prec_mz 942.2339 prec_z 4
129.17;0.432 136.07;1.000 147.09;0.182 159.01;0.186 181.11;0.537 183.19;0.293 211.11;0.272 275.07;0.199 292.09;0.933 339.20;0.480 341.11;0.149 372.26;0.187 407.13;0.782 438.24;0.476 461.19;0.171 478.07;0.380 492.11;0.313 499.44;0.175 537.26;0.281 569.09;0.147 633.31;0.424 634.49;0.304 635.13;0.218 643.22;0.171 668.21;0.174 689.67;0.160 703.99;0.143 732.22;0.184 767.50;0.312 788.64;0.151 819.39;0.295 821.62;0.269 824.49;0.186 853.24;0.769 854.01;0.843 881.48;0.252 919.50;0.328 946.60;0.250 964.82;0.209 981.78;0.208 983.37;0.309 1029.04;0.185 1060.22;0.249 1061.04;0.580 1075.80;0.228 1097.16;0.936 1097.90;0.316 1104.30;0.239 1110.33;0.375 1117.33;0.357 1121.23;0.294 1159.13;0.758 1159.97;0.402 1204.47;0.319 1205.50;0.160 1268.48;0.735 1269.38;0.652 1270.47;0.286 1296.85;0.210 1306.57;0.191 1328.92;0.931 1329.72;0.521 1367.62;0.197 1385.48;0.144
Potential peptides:
1) YQDAPGVEHIPVVQIDLSVPLKVPGMPM[+15.9949]SDQYVK (confidence 0.95)
Formula: C170H269N41O51S2
Calculated mass: 3764.9158 Da
Error: -2.5 ppm
Explained intensity: 52%
Bonds covered: 16 of 33
Source protein: AP-3 complex subunit delta-1 (Ap3d1, O54774)
Taxon: Mus musculus
Residues whose order the peaks leave open: Y1-Q2, P5-H9, V13-Q14, I15-D16, V19-K22, P24-M26, P27-D30, Q31-V33
Fragment assignments:
136.07  imm Y
147.09  y1
275.07  b2-NH3
292.09  b2
407.13  b3
461.19  b4-NH3
478.07  b4
492.11  y8++
499.44  b9++
537.26  y4
767.50  b14++
854.01  y23+++
881.48  b16++
946.60  y17++
981.78  b18++
983.37  y8
1097.16  y30+++
1110.33  b10
1117.33  y20++
1159.13  y32+++
1268.48  y11
1269.38  y11 isotope
1306.57  b12
1328.92  y24++
1367.62  y12
1385.48  y25++

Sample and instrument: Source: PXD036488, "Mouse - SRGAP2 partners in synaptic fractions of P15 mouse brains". Source species: Mus musculus. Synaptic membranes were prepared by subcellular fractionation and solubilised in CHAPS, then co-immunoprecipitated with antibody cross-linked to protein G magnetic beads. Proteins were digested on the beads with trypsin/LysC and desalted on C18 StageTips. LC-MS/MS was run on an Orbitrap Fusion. The sample: strain: Swiss; material: brain synaptic membrane fraction; time: postnatal day 15; extract: co-immunoprecipitation, on-bead tryptic digest. Enzyme: trypsin. Run on Orbitrap Fusion, fragmented with HCD. Expect fragment mass errors of up to 0.5 m/z.